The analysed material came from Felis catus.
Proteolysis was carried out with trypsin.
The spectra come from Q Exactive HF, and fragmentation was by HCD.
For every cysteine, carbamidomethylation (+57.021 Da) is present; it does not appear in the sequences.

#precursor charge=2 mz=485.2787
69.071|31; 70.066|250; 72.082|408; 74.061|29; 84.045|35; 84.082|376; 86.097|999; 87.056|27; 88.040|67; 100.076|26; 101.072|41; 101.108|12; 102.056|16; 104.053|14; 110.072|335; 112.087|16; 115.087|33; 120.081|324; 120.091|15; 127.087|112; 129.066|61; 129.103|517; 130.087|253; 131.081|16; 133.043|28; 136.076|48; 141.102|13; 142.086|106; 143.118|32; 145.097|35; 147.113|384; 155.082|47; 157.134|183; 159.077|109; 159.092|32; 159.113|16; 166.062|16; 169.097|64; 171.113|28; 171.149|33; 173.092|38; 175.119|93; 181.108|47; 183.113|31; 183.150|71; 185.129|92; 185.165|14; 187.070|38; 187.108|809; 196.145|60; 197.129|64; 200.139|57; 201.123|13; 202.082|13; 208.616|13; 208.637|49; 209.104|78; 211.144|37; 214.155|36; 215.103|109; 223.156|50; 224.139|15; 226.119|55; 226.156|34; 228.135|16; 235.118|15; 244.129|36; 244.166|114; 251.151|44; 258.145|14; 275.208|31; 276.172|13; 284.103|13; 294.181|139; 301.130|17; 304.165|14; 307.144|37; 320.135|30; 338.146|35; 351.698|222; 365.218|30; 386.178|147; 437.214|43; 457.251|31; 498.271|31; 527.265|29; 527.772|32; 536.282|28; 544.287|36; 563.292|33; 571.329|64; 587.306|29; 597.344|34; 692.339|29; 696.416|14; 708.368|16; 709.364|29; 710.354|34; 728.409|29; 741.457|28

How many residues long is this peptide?
9 residues.

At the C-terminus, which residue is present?
Lysine [K].

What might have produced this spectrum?
HAEVVSSIK - 0.98

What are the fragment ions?
147.113,y1
209.104,b2
338.146,b3
437.214,b4
536.282,b5
129.103,y1-18
130.087,y1-17
320.135,b3-18
692.339,b7-18
181.108,a2
72.082,Imm-V
84.045,Imm-E-18
84.082,Imm-K-17
86.097,Imm-L/I
101.108,Imm-K
102.056,Imm-E
110.072,Imm-H

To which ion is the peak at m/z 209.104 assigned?
The peak at m/z 209.104 is assigned to b2, which represents the first 2 residues (HA), charge 1+.

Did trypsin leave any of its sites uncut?
Missed cleavages: none.

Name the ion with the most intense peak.
You are looking at Imm-L/I at m/z 86.097, which corresponds to the immonium ion of leucine or isoleucine.